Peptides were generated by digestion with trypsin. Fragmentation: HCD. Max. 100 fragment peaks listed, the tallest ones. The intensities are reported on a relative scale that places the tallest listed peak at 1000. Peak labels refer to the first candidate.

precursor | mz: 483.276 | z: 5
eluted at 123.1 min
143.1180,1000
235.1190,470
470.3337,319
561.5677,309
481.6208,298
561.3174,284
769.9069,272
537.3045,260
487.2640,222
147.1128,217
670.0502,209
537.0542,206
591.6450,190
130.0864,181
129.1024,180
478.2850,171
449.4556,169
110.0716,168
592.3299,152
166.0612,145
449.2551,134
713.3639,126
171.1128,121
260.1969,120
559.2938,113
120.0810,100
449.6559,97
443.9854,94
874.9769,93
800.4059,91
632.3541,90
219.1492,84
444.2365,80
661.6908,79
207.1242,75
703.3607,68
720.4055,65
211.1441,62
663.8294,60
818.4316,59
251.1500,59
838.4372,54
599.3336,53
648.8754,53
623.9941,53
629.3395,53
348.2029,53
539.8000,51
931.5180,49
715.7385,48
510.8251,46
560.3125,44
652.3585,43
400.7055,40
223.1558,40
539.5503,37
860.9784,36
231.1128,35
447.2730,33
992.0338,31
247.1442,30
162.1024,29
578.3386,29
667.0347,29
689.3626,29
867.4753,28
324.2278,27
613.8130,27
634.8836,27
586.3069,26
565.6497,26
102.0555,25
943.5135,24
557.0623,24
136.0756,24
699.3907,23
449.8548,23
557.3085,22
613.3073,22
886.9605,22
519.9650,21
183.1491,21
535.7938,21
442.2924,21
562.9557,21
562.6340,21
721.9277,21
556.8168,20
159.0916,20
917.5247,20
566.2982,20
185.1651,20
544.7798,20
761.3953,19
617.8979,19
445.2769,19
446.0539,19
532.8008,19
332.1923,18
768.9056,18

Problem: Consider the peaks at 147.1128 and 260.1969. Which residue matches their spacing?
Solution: Between the peaks lies a gap of 113.0841, matching leucine or isoleucine (L/I), for which the residue mass is 113.0841.

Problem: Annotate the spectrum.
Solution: 147.11 [y1], 260.20 [y2], 470.33 [y4], 721.93 [y12++], 481.62 [y12+++], 519.97 [y13+++], 565.65 [y14+++], 632.35 [y16+++], 670.05 [y17+++], 715.74 [y18+++], 449.26 [y19^5], 171.11 [b2], 599.33 [b11++], 129.10 [y1-H2O], 130.09 [y1-NH3], 143.12 [a2], 324.23 [int. PLI], 348.20 [int. IPH], 447.27 [int. PHLV], 110.07 [Imm-H], 136.08 [Imm-Y], 449.46 [y19^5 M+1], 449.66 [y19^5 M+2], 449.85 [y19^5 M+3]

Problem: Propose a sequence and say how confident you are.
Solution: GIPHLVTHDARTIRYPDPLIK (prob. 0.99)